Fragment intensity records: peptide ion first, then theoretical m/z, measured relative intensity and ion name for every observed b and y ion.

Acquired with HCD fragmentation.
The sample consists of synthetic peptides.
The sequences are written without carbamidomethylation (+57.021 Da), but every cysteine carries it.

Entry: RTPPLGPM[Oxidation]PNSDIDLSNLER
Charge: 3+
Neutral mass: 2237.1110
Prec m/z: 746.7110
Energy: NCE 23
mass|Intensity|Ion
175.119|69|y1
258.156|241|b2
360.214|207|b7++
433.731|345|b8++
480.261|34|y8++
531.289|103|y4
539.279|103|b10++
565.346|379|b5
582.795|172|b11++
618.321|414|y5
622.367|483|b6
640.309|241|b12++
686.839|1000|y12++
696.851|379|b13++
731.405|207|y6
754.364|172|b14++
808.883|207|y14++
810.906|207|b15++
837.394|207|y15++
846.432|621|y7
854.422|69|b16++
866.455|724|b8
959.516|172|y8
990.988|241|y18++
1074.543|138|y9
1161.575|172|y10
1372.670|310|y12

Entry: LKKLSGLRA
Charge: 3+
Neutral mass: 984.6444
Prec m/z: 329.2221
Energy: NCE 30
mass|Intensity|Ion
242.186|70|b2
246.156|80|y2
252.150|10|y5++
359.240|110|y3
370.281|80|b3
372.740|170|y7++
416.262|410|y4
436.787|360|y8++
503.294|770|y5
616.378|1000|y6
744.473|400|y7

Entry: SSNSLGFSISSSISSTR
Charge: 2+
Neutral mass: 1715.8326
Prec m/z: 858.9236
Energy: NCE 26
mass|Intensity|Ion
175.119|40|y1
289.114|40|b3
363.199|80|y3
376.146|170|b4
450.231|340|y4
489.230|190|b5
563.315|40|y5
650.347|180|y6
671.354|70|y13++
693.320|180|b7
737.379|370|y7
824.411|780|y8
937.495|300|y9
980.468|50|b10
1024.527|760|y10
1171.595|350|y11
1228.617|1000|y12
1341.701|160|y13

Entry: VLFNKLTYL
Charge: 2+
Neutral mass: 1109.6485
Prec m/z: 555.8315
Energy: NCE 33
mass|Intensity|Ion
132.102|430|y1
213.160|1000|b2
295.165|490|y2
360.228|60|b3
396.213|40|y3
474.271|50|b4
506.297|100|y8++
509.297|20|y4
637.392|280|y5
715.450|180|b6
751.435|320|y6
816.498|290|b7
898.503|840|y7
979.561|70|b8
1011.587|110|y8

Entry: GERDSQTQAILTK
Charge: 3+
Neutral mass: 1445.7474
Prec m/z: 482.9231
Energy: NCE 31
mass|Intensity|Ion
147.113|530|y1
187.071|120|b2
248.160|500|y2
273.119|70|b5++
337.149|60|b6++
343.172|40|b3
361.245|470|y3
387.672|180|b7++
387.740|50|y7++
458.199|190|b4
474.329|350|y4
487.220|90|b9++
545.231|250|b5
545.366|1000|y5
630.849|40|y11++
673.290|550|b6
673.424|350|y6
774.338|170|b7
774.472|320|y7
973.433|60|b9

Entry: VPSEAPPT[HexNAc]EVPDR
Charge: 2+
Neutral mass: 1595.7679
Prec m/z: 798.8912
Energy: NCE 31
mass|Intensity|Ion
175.119|110|y1
197.128|150|b2
284.160|70|b3
387.199|160|y3
413.203|200|b4
484.240|480|b5
486.267|110|y4
557.275|380|y8++
581.293|30|b6
615.310|20|y5
749.357|70|y12++
1016.490|120|y7
1111.515|10|b9
1113.542|1000|y8
1184.579|160|y9
1313.622|40|y10
1400.654|190|y11
1497.707|20|y12

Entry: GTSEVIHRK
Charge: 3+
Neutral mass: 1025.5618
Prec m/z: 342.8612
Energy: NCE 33
mass|Intensity|Ion
147.113|830|y1
159.076|170|b2
220.640|140|y3++
277.182|240|y4++
303.214|260|y2
326.716|190|y5++
391.238|70|y6++
434.754|150|y7++
440.273|1000|y3
553.357|800|y4
652.425|450|y5
781.468|70|y6

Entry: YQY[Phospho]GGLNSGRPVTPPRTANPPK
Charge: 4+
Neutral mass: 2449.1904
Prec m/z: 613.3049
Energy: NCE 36
mass|Intensity|Ion
147.113|150|y1
171.113|40|y3++
244.166|610|y2
292.129|480|b2
341.218|1000|y3
455.261|30|y4
489.280|130|y9++
525.630|100|y15+++
526.298|50|y5
535.159|140|b3
539.804|50|y10++
563.645|100|y16+++
601.339|40|y17+++
620.346|150|y18+++
627.346|40|y6
637.864|160|y12++
639.354|330|y19+++
649.202|30|b5
665.986|60|b18+++
704.000|150|b19+++
720.363|410|y20+++
744.426|80|y14++
763.050|50|y21+++
787.942|220|y15++
844.963|310|y16++
880.500|70|y8
930.016|70|y18++
958.527|250|y19++
977.553|160|y9
1078.600|80|y10
1274.722|50|y12